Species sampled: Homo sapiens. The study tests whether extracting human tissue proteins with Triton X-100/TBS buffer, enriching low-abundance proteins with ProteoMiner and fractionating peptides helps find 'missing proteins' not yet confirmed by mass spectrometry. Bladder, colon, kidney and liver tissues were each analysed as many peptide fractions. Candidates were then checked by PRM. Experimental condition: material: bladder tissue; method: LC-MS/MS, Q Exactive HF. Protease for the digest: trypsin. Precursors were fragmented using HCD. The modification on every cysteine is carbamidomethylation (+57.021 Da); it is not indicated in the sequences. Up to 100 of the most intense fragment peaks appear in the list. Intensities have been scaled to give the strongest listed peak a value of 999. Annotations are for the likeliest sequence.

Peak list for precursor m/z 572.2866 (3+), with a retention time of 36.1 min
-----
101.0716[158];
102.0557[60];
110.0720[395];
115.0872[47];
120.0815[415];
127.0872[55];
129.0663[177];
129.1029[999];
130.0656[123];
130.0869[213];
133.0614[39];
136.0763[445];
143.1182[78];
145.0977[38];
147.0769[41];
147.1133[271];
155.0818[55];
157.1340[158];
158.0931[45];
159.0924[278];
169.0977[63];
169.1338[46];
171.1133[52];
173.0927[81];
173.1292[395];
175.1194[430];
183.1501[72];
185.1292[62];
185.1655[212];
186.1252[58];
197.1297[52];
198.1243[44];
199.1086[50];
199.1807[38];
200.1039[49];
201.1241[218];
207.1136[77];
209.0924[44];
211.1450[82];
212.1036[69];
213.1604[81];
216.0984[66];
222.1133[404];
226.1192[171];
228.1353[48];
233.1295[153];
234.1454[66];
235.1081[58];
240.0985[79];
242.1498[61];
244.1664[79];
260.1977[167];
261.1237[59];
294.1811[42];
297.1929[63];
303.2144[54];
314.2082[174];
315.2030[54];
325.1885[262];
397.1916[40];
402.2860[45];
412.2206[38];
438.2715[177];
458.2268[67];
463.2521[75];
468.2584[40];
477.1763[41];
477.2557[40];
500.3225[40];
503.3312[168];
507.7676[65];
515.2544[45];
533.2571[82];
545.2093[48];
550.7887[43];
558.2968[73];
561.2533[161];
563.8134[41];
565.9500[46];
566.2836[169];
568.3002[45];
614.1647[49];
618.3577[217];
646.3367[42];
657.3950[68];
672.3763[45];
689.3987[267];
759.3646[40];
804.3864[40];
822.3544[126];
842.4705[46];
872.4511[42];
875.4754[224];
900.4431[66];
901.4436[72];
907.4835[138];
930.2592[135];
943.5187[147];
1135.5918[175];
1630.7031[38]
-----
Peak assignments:
y1	175.1194
y2	303.2144
y3	402.2860
y4	503.3312
y5	618.3577
y6	689.3987
y7	875.4754
y9	1135.5918
y9++	568.3002
y1-NH3	158.0931
b2-NH3	240.0985
b5-H2O	561.2533
b7-NH3	822.3544
a1	101.0716
precursor-H2O+++	565.9500
precursor-NH3+++	566.2836
imm H	110.0720
imm Y	136.0763
imm W	159.0924
Match: QQANHPYWADTVKR with an M+1 precursor
Confidence in the match: good
PTMs: none | Matched intensity: 29% | Backbone bonds with an ion: 8 of 13 | Species: Homo sapiens | Observed mass: 1713.838 Da (M+1 peak) | Residues whose order the peaks leave open: Q1-H5, P6-Y7
Apparently also in the isolation window: SITNASAAIAPK, 2+, precursor 572.32. Ions: y1 147.1133, b2 201.1241, y2 244.1664, y3 315.2030, y7 657.3950, y9 842.4705, y10 943.5187